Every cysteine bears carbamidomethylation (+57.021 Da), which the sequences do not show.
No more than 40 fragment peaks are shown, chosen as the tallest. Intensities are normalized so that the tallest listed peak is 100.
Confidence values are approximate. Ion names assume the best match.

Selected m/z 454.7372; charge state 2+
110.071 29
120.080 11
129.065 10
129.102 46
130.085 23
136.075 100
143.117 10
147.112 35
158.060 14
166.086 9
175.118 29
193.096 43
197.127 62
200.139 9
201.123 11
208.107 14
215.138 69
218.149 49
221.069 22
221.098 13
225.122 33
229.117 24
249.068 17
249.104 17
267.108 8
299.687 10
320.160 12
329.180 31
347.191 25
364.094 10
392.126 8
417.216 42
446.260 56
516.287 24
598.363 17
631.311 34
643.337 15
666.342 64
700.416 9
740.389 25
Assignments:
129.102: y1-H2O
130.085: y1-NH3
136.075: imm(Y)
147.112: y1
200.139: y2-H2O
201.123: y2-NH3
215.138: a2
218.149: y2
225.122: b2-H2O
229.117: internal VE
320.160: internal GYV
329.180: y3-H2O
347.191: y3
446.260: y4
666.342: y6
Candidate: ELGYVEAK
Confidence: near certain, 99%
Formula: C41H65N9O14 | Intensity explained: 54% | Cleavages seen: 5 of 7 | Organism: Homo sapiens

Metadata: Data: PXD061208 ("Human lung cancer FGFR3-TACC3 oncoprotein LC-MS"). Biological source: Homo sapiens. Experimental condition: strain: A549; material: cell lysate immunoprecipitate; extract: anti-FLAG immunoprecipitation. The digesting enzyme was trypsin. The fragmentation method was HCD, and the measurements were made on Orbitrap Exploris 480.